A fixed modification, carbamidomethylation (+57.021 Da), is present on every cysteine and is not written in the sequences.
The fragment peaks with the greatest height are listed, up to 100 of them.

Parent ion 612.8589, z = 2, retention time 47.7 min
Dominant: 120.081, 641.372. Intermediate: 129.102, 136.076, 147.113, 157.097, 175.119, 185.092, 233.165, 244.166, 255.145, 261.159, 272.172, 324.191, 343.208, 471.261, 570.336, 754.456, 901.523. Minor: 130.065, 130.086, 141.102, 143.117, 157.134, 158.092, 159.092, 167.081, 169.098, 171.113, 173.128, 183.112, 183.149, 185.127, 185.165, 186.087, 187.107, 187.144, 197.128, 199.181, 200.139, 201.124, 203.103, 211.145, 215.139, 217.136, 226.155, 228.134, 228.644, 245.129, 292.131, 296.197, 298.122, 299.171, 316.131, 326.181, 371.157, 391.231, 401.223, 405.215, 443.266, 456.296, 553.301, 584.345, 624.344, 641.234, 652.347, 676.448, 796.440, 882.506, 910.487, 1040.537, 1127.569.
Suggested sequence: [Gln->pyro-Glu]-QVLFIANLAPR
Probability: 99%
Mods: cyclisation to pyroglutamate on the N-terminus
Molecular formula: C58H93N15O14
Calculated monoisotopic mass: 1223.7026 Da
Mass error: +0.5 ppm
Explained intensity: 75%
Measured neutral mass: 1223.703 Da
Labelled peaks:
| m/z | ion |
|---|---|
| 120.081 | imm(F) |
| 641.372 | y6+ |
| 754.456 | y7+ |
| 324.191 | b3+ |
| 272.172 | y2+ |
| 233.165 | internal-LF-CO |
| 175.119 | y1+ |
| 343.208 | y3+ |
| 570.336 | y5+ |
| 471.261 | b4+ |
| 255.145 | y2-NH3+ |
| 901.523 | y8+ |
| 261.159 | internal-LF |
| 299.171 | internal-IAN |
| 443.266 | a4+ |
| 157.134 | internal-IA-CO |
| 456.296 | y4+ |
| 296.197 | a3+ |
| 183.112 | a2+ |
| 169.098 | internal-AP |
| 584.345 | b5+ |
| 185.127 | internal-IA |
| 326.181 | y3-NH3+ |
| 186.087 | internal-AN |
| 141.102 | internal-AP-CO |
| 624.344 | y6-NH3+ |
| 228.134 | internal-NL |
| 158.092 | y1-NH3+ |
| 882.506 | b8+ |
| 200.139 | internal-NL-CO |

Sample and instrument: Proteolysis was carried out with trypsin. Data were collected with HCD fragmentation on Q Exactive HF.